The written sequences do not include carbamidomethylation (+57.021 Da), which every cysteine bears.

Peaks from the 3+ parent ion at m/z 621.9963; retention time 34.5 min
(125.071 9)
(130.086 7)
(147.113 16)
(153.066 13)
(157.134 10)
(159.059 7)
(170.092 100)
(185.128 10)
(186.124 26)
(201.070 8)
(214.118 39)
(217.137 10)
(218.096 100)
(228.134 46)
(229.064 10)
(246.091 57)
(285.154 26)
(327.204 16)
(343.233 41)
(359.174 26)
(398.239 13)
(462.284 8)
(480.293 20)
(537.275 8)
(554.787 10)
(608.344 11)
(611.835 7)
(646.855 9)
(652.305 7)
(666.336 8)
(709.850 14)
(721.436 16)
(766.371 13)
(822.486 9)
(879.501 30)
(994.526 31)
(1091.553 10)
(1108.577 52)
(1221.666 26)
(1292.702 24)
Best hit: NMINVALNN(deam)GTLQHPVK (almost certain, 98%)
Modified residues: deamidation on N9
Chemical formula: C80H134N24O25S
Calculated mass: 1862.9673 Da
Error: -0.1 ppm
Cleavages seen: 13 of 16
Residues the ladder does not order: N1-M2, N4-V5, P15-V16
Fragment ions:
a(2) 218.096
b(2) 246.091
y(10) 1108.577
int. IN 228.134
y(3) 343.233
int. NV 214.118
y(9) 994.526
y(8) 879.501
int. NVA 285.154
int. NV-CO 186.124
b(3) 359.174
y(11) 1221.666
y(12) 1292.702
y(4) 480.293
y(1) 147.113
int. INV 327.204
y(6) 721.436
int. INVA 398.239
y(5) 608.344
int. AL-CO 157.134
b(2)-NH3 229.064
y(10)++ 554.787
int. AL 185.128
y(10)-NH3 1091.553
y(12)++ 646.855
y(7) 822.486
y(4)-H2O 462.284
y(1)-NH3 130.086

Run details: Species in the dataset: Escherichia coli and Saccharomyces cerevisiae. Recorded for this sample: material: recombinant Trx-Pol32 RBM (aa 248-264) fusion protein expressed in E. coli; treatment: in vitro kinase reaction with TAP-tagged Cdc5. The digestion used trypsin. Setup: Orbitrap Exploris 480, HCD.